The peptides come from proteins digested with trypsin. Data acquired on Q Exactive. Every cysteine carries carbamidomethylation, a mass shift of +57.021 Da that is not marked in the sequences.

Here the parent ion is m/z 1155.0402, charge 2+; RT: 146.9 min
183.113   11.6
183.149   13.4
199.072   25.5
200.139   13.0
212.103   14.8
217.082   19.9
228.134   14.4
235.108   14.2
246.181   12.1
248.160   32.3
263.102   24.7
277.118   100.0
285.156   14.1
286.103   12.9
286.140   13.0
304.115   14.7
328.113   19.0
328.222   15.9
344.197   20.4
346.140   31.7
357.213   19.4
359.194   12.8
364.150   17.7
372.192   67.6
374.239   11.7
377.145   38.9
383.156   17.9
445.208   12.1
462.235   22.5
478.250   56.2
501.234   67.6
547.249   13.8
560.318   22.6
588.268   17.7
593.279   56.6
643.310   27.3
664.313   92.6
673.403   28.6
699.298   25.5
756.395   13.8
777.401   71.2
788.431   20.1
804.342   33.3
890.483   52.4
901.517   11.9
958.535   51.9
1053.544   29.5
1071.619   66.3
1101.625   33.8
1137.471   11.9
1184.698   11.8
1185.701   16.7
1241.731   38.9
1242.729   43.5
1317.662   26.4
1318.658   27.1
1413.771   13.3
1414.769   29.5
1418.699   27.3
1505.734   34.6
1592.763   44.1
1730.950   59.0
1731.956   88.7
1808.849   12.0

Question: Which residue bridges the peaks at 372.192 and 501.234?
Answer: Gap of 129.042 observed, consistent with residue mass 129.043 for glutamate (E).

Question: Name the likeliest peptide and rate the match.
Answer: [Gln->pyro-Glu]-QLFESESSTYTYLLADTETK (secure, 99%)

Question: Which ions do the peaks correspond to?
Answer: y2 = 248.160, y4 = 478.250, y5 = 593.279, y6 = 664.313, y7 = 777.401, y8 = 890.483, y9 = 1053.544, y11 = 1317.662, y12 = 1418.699, y13 = 1505.734, y14 = 1592.763, y16 = 1808.849, b3 = 372.192, b4 = 501.234, b5 = 588.268, b7 = 804.342, y3-H2O = 359.194, b6-H2O = 699.298, b10-H2O = 1137.471, a3 = 344.197, int ES-H2O = 199.072, int ES = 217.082, int FE = 277.118, int SES-H2O = 286.103, int SES = 304.115, int FES-H2O = 346.140, int FES = 364.150, y11 isotope = 1318.658

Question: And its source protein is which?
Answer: Persulfide dioxygenase ETHE1, mitochondrial (ethe1, A0A8P4KDW4), residues 70 to 89.

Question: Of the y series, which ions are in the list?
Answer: y2, y4, y5, y6, y7, y8, y9, y11, y12, y13, y14 and y16.

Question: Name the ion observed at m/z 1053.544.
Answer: Identity of m/z 1053.544: y9 - the last 9 residues (YLLADTETK), charge 1+.

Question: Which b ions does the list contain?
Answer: b3, b4, b5 and b7.